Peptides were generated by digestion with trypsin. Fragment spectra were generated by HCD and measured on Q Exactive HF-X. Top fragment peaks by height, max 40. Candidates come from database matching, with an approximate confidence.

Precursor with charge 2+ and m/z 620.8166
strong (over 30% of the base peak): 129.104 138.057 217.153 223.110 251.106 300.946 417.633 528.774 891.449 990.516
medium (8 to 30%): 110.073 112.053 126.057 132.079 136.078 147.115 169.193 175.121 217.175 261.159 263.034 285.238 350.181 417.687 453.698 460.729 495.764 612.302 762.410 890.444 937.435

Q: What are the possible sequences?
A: SYVEHLNHNK - 0.99

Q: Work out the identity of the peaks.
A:
223.110,a2
251.106,b2
129.104,y1-H2O
990.516,y8
891.449,y7
136.078,immonium Y
762.410,y6
612.302,parent-NH3 2+
495.764,y8 2+
261.159,y2
110.073,immonium H
147.115,y1
350.181,b3

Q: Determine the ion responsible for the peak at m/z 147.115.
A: Identity of m/z 147.115: y1 - the last residue (K), charge 1+.

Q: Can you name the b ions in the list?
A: b2 and b3.

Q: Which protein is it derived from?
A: DNA gyrase subunit B (gyrB, A0AAW8RA03, Carnobacterium divergens), residues 235 to 244 (not unique: other genes encoding it, 1).